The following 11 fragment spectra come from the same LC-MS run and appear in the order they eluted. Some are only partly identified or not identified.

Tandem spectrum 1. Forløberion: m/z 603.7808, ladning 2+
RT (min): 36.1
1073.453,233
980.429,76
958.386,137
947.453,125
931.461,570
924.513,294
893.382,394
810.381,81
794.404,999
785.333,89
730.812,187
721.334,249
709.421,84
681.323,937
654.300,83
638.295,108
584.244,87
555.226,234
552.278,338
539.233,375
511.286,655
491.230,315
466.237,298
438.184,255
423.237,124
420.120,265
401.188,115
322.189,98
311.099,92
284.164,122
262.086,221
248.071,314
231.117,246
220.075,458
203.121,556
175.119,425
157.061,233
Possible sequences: {"M(+15.99)QHIEETFR": "99%"}
Theoretical neutral mass: 1205.5499 Da
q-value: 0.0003
Stretches of unproven order: M1-Q2
What each peak is: y1 = 175.119; y2 = 322.189; y3 = 423.237; y7^2+ = 466.237; y4 = 552.278; y5 = 681.323; y6 = 794.404; y7 = 931.461

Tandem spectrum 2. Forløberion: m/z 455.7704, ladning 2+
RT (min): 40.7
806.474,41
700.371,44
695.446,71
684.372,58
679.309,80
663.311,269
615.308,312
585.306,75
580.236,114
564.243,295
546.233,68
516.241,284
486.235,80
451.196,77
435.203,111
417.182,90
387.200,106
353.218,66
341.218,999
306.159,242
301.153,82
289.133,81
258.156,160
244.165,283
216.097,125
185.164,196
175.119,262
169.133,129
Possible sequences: {"NTIQLPPK": "90%"}
Theoretical neutral mass: 909.5284 Da
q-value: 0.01
Stretches of unproven order: N1-T2, I3-L5, P7-K8
What each peak is: b2 = 216.097; y2 = 244.165; y3 = 341.218; y6 = 695.446
Likely interfering peptide: VKM(+15.99)EPVVEEMR, charge 3, m/z 454.90; its peaks: y1 = 175.119; y2 = 306.159; y3 = 435.203; y4 = 564.243; y5 = 663.311; b6 = 700.371

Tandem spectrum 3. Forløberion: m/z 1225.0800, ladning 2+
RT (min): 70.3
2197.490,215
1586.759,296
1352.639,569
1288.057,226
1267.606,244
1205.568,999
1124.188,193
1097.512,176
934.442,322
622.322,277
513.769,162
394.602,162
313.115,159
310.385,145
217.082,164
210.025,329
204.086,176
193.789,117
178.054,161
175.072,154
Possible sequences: {"SSSSIAGATTAYFPKDQDC(+57.02)LTTK": "90%"}
Theoretical neutral mass: 2448.1479 Da
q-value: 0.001
Stretches of unproven order: S3-T10, P14-D18, C19-K23
What each peak is: b2 = 175.072; y5 = 622.322; b11 = 934.442; b12 = 1097.512; y10 = 1205.568; y11 = 1352.639; y13 = 1586.759

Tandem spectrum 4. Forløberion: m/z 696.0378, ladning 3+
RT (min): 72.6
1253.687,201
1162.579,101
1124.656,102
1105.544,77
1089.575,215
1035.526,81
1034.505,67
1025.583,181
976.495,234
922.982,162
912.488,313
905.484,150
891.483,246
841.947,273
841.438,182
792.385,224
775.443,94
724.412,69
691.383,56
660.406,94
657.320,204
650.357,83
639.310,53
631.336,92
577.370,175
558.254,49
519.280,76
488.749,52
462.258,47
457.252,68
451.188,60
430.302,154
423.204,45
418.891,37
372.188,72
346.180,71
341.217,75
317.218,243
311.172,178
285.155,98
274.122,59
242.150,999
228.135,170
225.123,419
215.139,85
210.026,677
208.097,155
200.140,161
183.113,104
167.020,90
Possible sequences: {"LQVADNKEVLHDM(+15.99)FLGLK": "90%"}
Theoretical neutral mass: 2085.0929 Da
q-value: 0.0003
Stretches of unproven order: L1-Q2, A4-V9, H11-D12, G16-K18
What each peak is: b2-17 = 225.123; b2 = 242.150; y3 = 317.218; b3 = 341.217; int NKE = 372.188; y4 = 430.302; y8^2+ = 488.749; y5 = 577.370; y6-64 = 660.406; y6 = 724.412; y8-64 = 912.488; y16^2+ = 922.982; y8 = 976.495; y9-64 = 1025.583; y9 = 1089.575; y11-64 = 1253.687

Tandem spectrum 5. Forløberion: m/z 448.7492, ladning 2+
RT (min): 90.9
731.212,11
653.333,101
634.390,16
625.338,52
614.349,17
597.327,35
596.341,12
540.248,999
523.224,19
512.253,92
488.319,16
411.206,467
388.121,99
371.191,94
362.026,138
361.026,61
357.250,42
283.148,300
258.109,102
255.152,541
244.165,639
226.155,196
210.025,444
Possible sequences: {"VSSHEIPK": "70%"}
What each peak is: y2 = 244.165; y3 = 357.250; b4 = 411.206; a5 = 512.253; b5 = 540.248; a6 = 625.338; b6 = 653.333

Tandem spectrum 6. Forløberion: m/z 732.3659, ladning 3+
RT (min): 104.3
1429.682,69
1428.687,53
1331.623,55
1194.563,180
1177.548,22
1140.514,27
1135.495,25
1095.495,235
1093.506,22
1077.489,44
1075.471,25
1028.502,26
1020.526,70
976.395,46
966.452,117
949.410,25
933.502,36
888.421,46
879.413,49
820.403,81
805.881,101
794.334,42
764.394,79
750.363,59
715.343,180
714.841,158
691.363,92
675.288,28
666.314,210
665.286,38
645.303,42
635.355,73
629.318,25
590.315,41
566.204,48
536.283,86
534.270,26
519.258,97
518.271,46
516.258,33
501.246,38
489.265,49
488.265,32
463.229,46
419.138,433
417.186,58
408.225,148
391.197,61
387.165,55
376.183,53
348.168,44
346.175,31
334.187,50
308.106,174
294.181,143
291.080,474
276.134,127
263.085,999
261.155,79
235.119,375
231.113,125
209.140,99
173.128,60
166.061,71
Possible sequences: {"ASITQQLDNGFSLETTLDNK": "90%"}
Theoretical neutral mass: 2194.0754 Da
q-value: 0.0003
Stretches of unproven order: A1-Q6, L7-G10, N19-K20
What each peak is: y2 = 261.155; y3 = 376.183; y4 = 489.265; y5 = 590.315; b6 = 629.318; y6 = 691.363; y7 = 820.403; y8 = 933.502; y9 = 1020.526; b10 = 1028.502

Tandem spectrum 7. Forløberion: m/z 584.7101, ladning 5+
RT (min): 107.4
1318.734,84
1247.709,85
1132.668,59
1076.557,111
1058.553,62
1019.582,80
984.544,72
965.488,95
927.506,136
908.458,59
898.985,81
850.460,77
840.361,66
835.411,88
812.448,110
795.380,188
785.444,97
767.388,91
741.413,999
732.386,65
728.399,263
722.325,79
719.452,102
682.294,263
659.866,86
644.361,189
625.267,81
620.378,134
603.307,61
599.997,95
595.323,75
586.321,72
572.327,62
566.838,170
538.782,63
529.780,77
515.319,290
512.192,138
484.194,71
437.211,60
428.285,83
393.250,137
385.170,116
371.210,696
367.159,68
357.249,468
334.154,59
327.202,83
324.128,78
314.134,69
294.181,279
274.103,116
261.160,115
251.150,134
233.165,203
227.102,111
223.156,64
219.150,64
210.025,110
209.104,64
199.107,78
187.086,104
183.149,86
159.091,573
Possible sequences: {"SADMQHLGILGPMIHADIGDKVNIVFK": "99%"}
Theoretical neutral mass: 2918.5147 Da
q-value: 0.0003
Stretches of unproven order: S1-D3, M4-G8, M13-I14, G19-K21, N23-I24, F26-K27
What each peak is: b3 = 274.103; y2 = 294.181; int HAD = 324.128; int VNI = 327.202; y3 = 393.250; int IHAD = 437.211; int DMQH = 512.192; y10^2+ = 566.838; y5 = 620.378; y12^2+ = 659.866; y6 = 719.452; y13^2+ = 728.399; b22^3+ = 767.388; b8 = 840.361; y15^2+ = 850.460; y16^2+ = 898.985; y17^2+ = 927.506; y9 = 1019.582; y10 = 1132.668; y11 = 1247.709; y12 = 1318.734

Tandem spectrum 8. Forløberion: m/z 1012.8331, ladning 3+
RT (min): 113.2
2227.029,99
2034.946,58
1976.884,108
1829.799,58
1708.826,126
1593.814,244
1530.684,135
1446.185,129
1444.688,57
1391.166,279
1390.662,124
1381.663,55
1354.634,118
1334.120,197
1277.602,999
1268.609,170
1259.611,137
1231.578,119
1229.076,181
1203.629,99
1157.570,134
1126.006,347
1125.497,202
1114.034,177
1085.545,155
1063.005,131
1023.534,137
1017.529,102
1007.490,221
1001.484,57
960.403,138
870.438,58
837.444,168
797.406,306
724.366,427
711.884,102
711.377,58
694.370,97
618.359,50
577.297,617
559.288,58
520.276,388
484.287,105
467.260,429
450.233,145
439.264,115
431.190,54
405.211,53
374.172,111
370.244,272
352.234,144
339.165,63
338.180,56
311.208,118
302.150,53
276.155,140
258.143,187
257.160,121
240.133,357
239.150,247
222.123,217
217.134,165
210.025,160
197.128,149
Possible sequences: {"KQLNPTETGEMVDGDRLEWLFGPFEK": "99%"}
Theoretical neutral mass: 3035.4699 Da
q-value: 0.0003
Stretches of unproven order: K1-Q2, P5-T8, G9-V12, G14-D15, R16-E18, P23-F24, E25-K26
What each peak is: b2-18 = 239.150; b2-17 = 240.133; b2 = 257.160; y2-18 = 258.143; y2 = 276.155; int FGP = 302.150; b3-18 = 352.234; b3 = 370.244; int PFE = 374.172; y3-18 = 405.211; int GPFE = 431.190; b4-17 = 467.260; b4 = 484.287; y4 = 520.276; y5-18 = 559.288; y5 = 577.297; y11^2+ = 711.377; y6 = 724.366; y13^2+ = 797.406; y7 = 837.444; y8 = 1023.534; y18^2+ = 1063.005; y23^2+ = 1334.120; y24-18^2+ = 1381.663; y24^2+ = 1390.662; y24^2+ isotope = 1391.166; y25-17^2+ = 1446.185; y13 = 1593.814; y14 = 1708.826

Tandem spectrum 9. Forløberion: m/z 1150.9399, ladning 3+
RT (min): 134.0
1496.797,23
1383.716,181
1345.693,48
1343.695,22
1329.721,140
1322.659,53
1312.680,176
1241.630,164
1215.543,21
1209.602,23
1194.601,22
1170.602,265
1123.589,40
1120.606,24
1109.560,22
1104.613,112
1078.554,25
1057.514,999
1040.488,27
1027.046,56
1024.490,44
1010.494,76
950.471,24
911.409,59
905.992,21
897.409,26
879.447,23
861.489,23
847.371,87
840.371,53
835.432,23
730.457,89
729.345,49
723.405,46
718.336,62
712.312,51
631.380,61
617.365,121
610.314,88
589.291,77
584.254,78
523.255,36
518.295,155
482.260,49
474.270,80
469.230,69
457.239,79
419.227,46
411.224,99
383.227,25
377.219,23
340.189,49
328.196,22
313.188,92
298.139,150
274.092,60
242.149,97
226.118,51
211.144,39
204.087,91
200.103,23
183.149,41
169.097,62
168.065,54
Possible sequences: {"VAAYLVLM(+15.99)KDPQPAELAQLAAALPIEEDQQAK": "65%", "VAAYLVLMKDPQP(+15.99)AELAQLAAALPIEEDQQAK": "30%"}
Positional isomers that this scan does not fully resolve.
What each peak is under the best match: int PA = 169.097; int LP-28 = 183.149; int AQ = 200.103; int LP = 211.144; int PQ = 226.118; b3 = 242.149; int PAE = 298.139; int LAQ = 313.188; y3-18 = 328.196; int PIE = 340.189; int PAEL = 411.224; int AAYL = 419.227; y4-17 = 457.239; int PIEE = 469.230; y4 = 474.270; int PAELA = 482.260; b5 = 518.295; int PIEED = 584.254; y5 = 589.291; b6 = 617.365; int PIEEDQ = 712.312; y6 = 718.336; b7 = 730.457; y7 = 847.371; y9-17 = 1040.488; y9 = 1057.514; b10 = 1120.606; y10 = 1170.602; y11 = 1241.630; y12 = 1312.680; b12 = 1345.693; y13 = 1383.716; y14 = 1496.797

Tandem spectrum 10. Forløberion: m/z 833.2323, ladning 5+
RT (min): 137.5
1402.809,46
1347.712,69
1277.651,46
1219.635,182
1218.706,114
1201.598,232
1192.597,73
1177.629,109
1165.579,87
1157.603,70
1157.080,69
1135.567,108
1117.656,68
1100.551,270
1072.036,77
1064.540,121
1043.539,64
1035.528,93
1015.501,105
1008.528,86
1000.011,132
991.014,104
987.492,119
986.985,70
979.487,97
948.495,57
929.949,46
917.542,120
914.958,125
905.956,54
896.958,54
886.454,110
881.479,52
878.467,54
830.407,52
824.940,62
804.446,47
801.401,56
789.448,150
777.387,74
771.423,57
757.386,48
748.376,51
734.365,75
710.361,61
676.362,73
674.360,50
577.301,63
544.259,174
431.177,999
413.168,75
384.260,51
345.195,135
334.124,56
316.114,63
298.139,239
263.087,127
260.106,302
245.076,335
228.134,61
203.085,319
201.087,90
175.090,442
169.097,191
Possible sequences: {"MAGLGLYGHYVRPHVGTYLDEAITSIKGYLDKVLPAED": "90%"}
Theoretical neutral mass: 4161.1245 Da
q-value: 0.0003
Stretches of unproven order: M1-A2, L4-Y18, T24-I26, G28-L30, K32-V33, E37-D38
What each peak is: int PA = 169.097; a2 = 175.090; int EA = 201.087; b2 = 203.085; int GLG = 228.134; y2-18 = 245.076; b3 = 260.106; y2 = 263.087; int PAE = 298.139; y3-18 = 316.114; y3 = 334.124; y4-18 = 413.168; y4 = 431.177; y5 = 544.259; y12^2+ = 674.360; b20^3+ = 734.365; y7 = 771.423; b21^3+ = 777.387; y15^2+ = 824.940; y16^2+ = 881.479; y8 = 886.454; b17-17^2+ = 896.958; b18^2+ = 986.985; b18^2+ isotope = 987.492; b19^2+ = 1043.539; b21^2+ = 1165.579; y11-18 = 1201.598; y11 = 1219.635; y12 = 1347.712

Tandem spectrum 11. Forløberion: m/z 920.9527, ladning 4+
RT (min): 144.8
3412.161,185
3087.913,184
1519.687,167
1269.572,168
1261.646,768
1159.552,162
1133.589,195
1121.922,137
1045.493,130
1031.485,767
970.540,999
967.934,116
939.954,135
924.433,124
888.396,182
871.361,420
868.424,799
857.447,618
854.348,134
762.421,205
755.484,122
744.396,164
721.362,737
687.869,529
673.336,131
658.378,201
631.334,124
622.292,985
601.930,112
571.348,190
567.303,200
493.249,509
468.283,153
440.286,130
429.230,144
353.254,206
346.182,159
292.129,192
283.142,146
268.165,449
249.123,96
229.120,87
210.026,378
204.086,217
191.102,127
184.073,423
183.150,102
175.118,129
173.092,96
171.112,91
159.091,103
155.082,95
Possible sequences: {"LPYGNQLALYQILEASTAQSDSGTQYFVEFNGR": "90%"}
Theoretical neutral mass: 3679.7795 Da
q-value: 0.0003
Stretches of unproven order: L1-Q6, L7-A8, I12-S20, D21-T24, N31-G32
What each peak is: int TA-18 = 155.082; int TA = 173.092; y1 = 175.118; a2 = 183.150; int YQ = 292.129; y3 = 346.182; y4 = 493.249; y5 = 622.292; b6 = 673.336; y6 = 721.362; b8 = 857.447; y7 = 868.424; b9 = 970.540; y8 = 1031.485; b10 = 1133.589; y9 = 1159.552; b11 = 1261.646; y13 = 1519.687

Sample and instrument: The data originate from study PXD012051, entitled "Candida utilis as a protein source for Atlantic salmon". The sample derives from Salmo salar. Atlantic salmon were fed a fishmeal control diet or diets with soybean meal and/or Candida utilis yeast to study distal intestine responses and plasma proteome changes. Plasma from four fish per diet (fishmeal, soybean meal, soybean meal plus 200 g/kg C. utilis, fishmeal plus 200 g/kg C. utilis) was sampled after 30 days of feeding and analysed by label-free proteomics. Sample details: material: blood plasma. Enzyme: trypsin. MS/MS acquired on Q Exactive.